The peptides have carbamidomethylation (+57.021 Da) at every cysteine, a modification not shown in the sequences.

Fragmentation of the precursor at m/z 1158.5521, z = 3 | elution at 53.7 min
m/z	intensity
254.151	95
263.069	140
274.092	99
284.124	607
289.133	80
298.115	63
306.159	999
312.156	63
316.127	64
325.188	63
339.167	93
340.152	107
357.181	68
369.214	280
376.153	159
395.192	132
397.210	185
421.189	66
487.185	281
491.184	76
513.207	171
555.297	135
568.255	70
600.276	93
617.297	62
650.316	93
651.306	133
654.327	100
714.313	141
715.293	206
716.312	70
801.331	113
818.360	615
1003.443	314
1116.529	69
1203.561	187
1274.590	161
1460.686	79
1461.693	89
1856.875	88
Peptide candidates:
#1 QLDM(+15.99)LDLSNNSLASVPEGLWASLGQPNWDMR (0.90)
Modified residues: oxidation on M4; Formula: C150H233N41O50S2; Calculated monoisotopic mass: 3472.6391 Da; Precursor error: -1.3 ppm; Cleavages seen: 11 of 30; Protein's organism: Homo sapiens; Measured neutral mass: 3472.634 Da; Residues whose order the peaks leave open: Q1-D3, M4-L5, D6-V15, P16-L19, G24-Q25, P26-W28, M30-R31
Peak assignments: 263.069 (int. DM(+15.99)); 284.124 (int. PEG); 289.133 (y2-NH3); 298.115 (int. SNN-H2O); 306.159 (y2); 316.127 (int. SNN); 339.167 (b3-H2O); 340.152 (b3-NH3); 357.181 (b3); 376.153 (int. LDM(+15.99)); 397.210 (int. PEGL); 421.189 (y3); 487.185 (b4-NH3); 491.184 (int. DM(+15.99)LD); 513.207 (int. PNWD); 600.276 (b5-NH3); 617.297 (b5); 654.327 (int. PEGLWA); 714.313 (b6-H2O); 715.293 (b6-NH3); 801.331 (y6-NH3); 818.360 (y6); 1003.443 (y8); 1116.529 (y9); 1203.561 (y10); 1274.590 (y11); 1460.686 (y12); 1461.693 (y12+i); 1856.875 (y16)

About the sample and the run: The specimen is from Homo sapiens. Sample details: material: urinary exosomes. The protein sample was treated with trypsin for digestion. Method used for fragmentation: HCD.